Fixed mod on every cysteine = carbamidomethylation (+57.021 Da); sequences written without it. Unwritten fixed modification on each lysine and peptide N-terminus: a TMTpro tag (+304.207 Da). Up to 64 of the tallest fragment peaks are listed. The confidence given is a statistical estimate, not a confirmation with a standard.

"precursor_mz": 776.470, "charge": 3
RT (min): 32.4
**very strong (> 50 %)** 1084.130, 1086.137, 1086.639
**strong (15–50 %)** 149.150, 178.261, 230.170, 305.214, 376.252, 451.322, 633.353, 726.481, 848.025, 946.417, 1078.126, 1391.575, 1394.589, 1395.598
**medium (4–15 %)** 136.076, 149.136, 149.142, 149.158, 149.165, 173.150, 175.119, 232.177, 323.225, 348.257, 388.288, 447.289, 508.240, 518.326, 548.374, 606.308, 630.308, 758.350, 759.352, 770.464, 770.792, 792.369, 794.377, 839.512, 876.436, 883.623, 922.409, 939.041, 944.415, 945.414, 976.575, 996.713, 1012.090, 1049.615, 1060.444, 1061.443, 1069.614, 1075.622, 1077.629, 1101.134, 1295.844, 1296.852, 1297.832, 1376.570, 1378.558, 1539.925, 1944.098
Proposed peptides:
* AAADQDREAVLKK, high, 99%
Modifications: only the fixed ones
Molecular formula: C83[13C]21H178N22[15N]6O30
Bond coverage: 9 of 12
Protein's organism: Mus musculus
Measured neutral mass: 2326.388 Da
Stretches of unproven order: Q5-D6, E8-V10
Labelled peaks: y9(2+) at 848.025, b1 at 376.252, b4 at 633.353, tag ion at 305.214, y1 at 451.322, y7(2+) at 726.481, precursor-NH3(3+) at 770.792, b6 at 876.436, a1 at 348.257, y6+i at 1296.852, y2 at 883.623, b2 at 447.289, y12(2+) at 976.575, y6 at 1295.844, precursor-H2O(3+) at 770.464, y9-NH3(2+) at 839.512, b12(2+) at 939.041, y3 at 996.713, b3 at 518.326
Probable co-eluting peptide: ADDADEFGYSR, 2+, precursor 775.36. Ions: y1 at 175.119, b3 at 606.308, y6 at 758.350, b5 at 792.369, y8 at 944.415

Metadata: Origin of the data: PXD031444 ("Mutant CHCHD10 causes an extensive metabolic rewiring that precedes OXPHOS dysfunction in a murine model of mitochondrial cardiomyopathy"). The sample material stems from Mus musculus. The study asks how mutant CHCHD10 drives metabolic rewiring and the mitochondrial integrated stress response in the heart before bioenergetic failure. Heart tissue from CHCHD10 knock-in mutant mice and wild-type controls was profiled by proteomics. Experimental condition: material: heart. Proteolysis was carried out with trypsin. For these measurements the instrument was Orbitrap Fusion Lumos and fragmentation was done by HCD.